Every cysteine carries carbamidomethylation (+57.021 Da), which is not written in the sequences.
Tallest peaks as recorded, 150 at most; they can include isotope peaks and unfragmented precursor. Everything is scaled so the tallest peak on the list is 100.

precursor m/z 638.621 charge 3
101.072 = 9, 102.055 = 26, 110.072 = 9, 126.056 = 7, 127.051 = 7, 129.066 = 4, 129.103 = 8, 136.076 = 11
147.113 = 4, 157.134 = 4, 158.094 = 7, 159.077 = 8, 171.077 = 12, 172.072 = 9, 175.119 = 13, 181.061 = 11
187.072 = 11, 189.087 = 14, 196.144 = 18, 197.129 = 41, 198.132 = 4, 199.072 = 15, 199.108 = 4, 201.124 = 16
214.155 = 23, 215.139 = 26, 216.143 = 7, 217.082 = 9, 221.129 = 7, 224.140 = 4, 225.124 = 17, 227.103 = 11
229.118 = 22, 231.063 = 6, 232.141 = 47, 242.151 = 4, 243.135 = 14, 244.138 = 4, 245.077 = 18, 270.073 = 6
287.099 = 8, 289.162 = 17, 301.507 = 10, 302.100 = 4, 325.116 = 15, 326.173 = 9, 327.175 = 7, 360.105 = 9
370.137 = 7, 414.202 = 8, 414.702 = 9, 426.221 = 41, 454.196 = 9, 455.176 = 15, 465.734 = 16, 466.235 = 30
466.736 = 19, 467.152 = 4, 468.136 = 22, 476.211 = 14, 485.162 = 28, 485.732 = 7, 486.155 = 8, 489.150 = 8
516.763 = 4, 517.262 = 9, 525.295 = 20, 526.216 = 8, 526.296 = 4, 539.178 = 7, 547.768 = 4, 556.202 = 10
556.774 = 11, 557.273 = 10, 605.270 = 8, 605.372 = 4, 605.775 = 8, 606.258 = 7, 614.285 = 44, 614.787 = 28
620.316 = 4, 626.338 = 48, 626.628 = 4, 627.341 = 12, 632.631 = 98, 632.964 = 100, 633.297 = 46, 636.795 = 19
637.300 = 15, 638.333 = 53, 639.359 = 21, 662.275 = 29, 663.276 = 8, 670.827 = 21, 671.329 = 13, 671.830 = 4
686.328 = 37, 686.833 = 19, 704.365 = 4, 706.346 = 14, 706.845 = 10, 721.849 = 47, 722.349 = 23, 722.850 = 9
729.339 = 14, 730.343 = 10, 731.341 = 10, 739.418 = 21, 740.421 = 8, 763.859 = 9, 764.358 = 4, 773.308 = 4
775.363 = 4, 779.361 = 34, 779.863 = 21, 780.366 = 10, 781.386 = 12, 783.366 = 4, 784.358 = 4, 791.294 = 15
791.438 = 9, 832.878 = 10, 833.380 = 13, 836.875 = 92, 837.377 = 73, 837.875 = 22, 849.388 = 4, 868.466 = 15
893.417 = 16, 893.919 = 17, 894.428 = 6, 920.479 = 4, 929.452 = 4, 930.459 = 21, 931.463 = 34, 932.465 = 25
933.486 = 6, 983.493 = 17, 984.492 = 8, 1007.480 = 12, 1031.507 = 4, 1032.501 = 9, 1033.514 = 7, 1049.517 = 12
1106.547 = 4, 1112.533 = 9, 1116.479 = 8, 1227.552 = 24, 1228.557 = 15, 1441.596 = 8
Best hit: ESGNDAIDEDELTVHNR, very strong, 99%
Modifications: none | Molecular formula: C76H120N24O34 | Intensity explained: 26% | Bonds covered: 14 of 16 | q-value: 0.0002 | Protein: PHD finger protein 3 (PHF3, A0A8V0X5R8) | Organism: Gallus gallus
Matched peaks:
a1	102.06
immonium H	110.07
y1-NH3	158.09
y1	175.12
a2	189.09
b2-H2O	199.07
b2	217.08
int GND	287.10
y2	289.16
int DED	360.11
b4-H2O	370.14
int NDAI	414.20
y3	426.22
b5-H2O	485.16
int DEDE	489.15
y4	525.30
y4 isotope	526.30
y9-H2O++	547.77
b6-H2O	556.20
y9++	556.77
y9++ isotope	557.27
y10-NH3++	605.78
y10++	614.29
y10++ isotope	614.79
y5	626.34
y5 isotope	627.34
y11++	670.83
y11++ isotope	671.33
y11++ 2nd isotope	671.83
y12++	706.35
y12++ isotope	706.85
y6	739.42
y6 isotope	740.42
y13++	763.86
y13++ isotope	764.36
y15++	849.39
y7	868.47
y8	983.49
y8 isotope	984.49
y9	1112.53
y10	1227.55
y10 isotope	1228.56

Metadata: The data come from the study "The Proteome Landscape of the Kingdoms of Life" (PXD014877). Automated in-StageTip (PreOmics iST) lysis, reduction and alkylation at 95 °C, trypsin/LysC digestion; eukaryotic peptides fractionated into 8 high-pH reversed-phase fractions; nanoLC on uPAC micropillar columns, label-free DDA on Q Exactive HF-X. Sample conditions: organism: Gallus gallus; fraction: high-pH fraction 7. Digested with trypsin. Method used for fragmentation: HCD.